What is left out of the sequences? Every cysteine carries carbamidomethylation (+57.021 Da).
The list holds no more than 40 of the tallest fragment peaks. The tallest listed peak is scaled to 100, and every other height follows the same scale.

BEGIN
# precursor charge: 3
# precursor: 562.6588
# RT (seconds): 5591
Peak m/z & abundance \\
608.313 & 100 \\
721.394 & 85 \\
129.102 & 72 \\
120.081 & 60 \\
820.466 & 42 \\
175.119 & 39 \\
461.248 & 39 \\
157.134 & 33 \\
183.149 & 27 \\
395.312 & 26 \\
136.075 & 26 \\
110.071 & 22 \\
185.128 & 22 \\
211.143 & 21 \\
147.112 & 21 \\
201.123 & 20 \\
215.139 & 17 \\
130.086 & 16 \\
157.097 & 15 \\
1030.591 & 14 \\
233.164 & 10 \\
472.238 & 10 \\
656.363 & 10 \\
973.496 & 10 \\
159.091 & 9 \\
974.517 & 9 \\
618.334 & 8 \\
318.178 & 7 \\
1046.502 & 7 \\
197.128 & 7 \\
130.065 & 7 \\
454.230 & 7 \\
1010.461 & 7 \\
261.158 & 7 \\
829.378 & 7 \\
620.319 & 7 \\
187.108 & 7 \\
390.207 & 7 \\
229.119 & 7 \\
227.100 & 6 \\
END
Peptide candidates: {"ALESAIAPIVIFATNR": "99%"}
PTMs: none | Molecular formula: C77H128N20O22 | Monoisotopic mass: 1684.9512 Da | Share of listed intensity explained: 61% | Bonds covered: 9 of 15 | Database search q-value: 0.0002 | Protein: RuvB-like helicase (409544, A0A7M7R5E0) | Protein positions: 318-333 | Order not fixed by the main ion series: A1-L2, E3-A5, I6-A7, P8-I9, T14-N15
What each peak is: y1 +R 175.119; y3 +TN 390.207; y4 +A 461.248; y5 +F 608.313; y6 +I 721.394; y7 +V 820.466; y9 +PI 1030.591; b2 +AL 185.128; b5 +ESA 472.238; b7 +IA 656.363; b5-H2O 454.230; a2 157.134; internal-PI-CO 183.149; internal-PI 211.143; internal-IF-CO 233.164; internal-IF 261.158; immonium F 120.081

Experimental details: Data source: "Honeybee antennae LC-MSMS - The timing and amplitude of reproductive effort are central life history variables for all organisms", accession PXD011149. Taxon: Apis mellifera. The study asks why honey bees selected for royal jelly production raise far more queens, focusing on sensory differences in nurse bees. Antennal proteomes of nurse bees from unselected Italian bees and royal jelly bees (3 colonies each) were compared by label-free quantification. The digesting enzyme was trypsin. Tandem mass spectra were obtained on Q Exactive.